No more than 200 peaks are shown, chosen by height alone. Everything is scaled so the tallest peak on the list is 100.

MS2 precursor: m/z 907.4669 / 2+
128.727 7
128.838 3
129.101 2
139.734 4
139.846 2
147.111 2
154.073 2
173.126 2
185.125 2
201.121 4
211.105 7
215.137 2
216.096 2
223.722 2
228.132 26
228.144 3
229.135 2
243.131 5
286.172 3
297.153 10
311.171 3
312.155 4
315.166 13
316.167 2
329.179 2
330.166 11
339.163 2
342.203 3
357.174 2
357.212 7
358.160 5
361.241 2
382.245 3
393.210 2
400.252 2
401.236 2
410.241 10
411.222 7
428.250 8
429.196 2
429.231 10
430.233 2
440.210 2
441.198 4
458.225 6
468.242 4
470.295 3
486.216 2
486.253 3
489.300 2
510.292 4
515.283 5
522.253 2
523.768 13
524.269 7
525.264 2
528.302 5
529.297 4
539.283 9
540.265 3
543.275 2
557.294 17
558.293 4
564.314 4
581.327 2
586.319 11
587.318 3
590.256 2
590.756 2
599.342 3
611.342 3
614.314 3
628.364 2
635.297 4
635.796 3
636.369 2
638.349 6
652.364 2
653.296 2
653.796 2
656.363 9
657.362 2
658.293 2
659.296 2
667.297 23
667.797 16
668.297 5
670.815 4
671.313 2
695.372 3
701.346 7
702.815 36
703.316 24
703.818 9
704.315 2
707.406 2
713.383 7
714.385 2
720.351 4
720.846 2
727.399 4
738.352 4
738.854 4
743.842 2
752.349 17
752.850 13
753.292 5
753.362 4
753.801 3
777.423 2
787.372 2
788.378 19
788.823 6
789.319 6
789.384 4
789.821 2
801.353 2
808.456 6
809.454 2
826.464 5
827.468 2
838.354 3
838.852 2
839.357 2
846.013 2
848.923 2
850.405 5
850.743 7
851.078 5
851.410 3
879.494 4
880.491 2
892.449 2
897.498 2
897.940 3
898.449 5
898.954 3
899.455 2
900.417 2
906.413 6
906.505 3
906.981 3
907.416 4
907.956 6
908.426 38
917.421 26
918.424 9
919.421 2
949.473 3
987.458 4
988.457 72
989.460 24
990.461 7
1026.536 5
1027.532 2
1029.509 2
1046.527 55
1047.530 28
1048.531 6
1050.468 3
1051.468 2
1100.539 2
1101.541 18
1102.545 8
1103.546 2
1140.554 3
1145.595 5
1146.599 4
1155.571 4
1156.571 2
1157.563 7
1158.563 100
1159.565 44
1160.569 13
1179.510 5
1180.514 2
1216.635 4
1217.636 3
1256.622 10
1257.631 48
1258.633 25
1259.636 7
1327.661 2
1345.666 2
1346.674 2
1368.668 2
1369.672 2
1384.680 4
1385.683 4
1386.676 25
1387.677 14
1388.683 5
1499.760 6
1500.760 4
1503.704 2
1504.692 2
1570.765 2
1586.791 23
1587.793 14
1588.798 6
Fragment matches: {"185.125": "y1+", "211.105": "b2-NH3+", "228.132": "b2+", "229.135": "b2+ isotope", "286.172": "y2+", "297.153": "b3-H2O+", "312.155": "internal SLE-H2O", "315.166": "b3+", "316.167": "b3+ isotope", "330.166": "internal SLE", "342.203": "internal LEV", "357.212": "y3+", "400.252": "a4+", "410.241": "b4-H2O+", "411.222": "b4-NH3+", "428.250": "b4+", "458.225": "internal QSLE", "486.216": "y10-NH3++", "515.283": "y5+", "529.297": "a5+", "539.283": "b5-H2O+", "540.265": "b5-NH3+", "557.294": "b5+", "558.293": "b5+ isotope", "586.319": "y6+", "587.318": "y6+ isotope", "628.364": "a6+", "638.349": "b6-H2O+", "656.363": "b6+", "657.362": "b6+ isotope", "695.372": "b7-H2O+", "701.346": "y7+", "713.383": "b7+", "714.385": "b7+ isotope", "788.378": "y8+", "789.384": "y8+ isotope", "808.456": "b8-H2O+", "809.454": "b8-H2O+ isotope", "826.464": "b8+", "827.468": "b8+ isotope", "848.923": "y17-H2O++", "879.494": "b9-H2O+", "880.491": "b9-H2O+ isotope", "897.498": "b9+", "898.449": "prec-H2O++", "898.954": "prec-H2O++ isotope", "899.455": "prec-H2O++ 2nd isotope", "917.421": "y9+", "918.424": "y9+ isotope", "919.421": "y9+ 2nd isotope", "988.457": "y10+", "989.460": "y10+ isotope", "990.461": "y10+ 2nd isotope", "1101.541": "y11+", "1102.545": "y11+ isotope", "1103.546": "y11+ 2nd isotope", "1140.554": "y12-H2O+", "1158.563": "y12+", "1159.565": "y12+ isotope", "1160.569": "y12+ 2nd isotope", "1257.631": "y13+", "1258.633": "y13+ isotope", "1259.636": "y13+ 2nd isotope", "1368.668": "b14-H2O+", "1369.672": "b14-H2O+ isotope", "1386.676": "b14+", "1387.677": "b14+ isotope", "1388.683": "b14+ 2nd isotope", "1499.760": "y15+", "1500.760": "y15+ isotope", "1586.791": "y16+", "1587.793": "y16+ isotope", "1588.798": "y16+ 2nd isotope"}
Potential peptides: {"VQSLEVGIAESDASAATR[Label:13C(6)15N(4)]": 0.99}
Precursor mass error: +5.5 ppm
Intensity explained: 55%
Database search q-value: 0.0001
Source protein: Dolichyl-diphosphooligosaccharide--protein glycosyltransferase subunit 2 (OstDelta, Q7K110)
Location: 377-394
Species: Drosophila melanogaster
Residues the ladder does not order: V1-Q2

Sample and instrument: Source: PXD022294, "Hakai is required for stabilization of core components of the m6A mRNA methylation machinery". Sample organism: Drosophila melanogaster. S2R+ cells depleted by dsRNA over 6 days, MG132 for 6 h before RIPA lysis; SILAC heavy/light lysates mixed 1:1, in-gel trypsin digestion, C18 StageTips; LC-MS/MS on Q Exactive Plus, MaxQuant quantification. Experimental condition: strain: S2R+; material: cells; silac mix: Hakai knockdown (heavy) vs lacZ control knockdown (light), forward. The digestion used trypsin. The instrument in this experiment was Q Exactive Plus; ions were fragmented by HCD.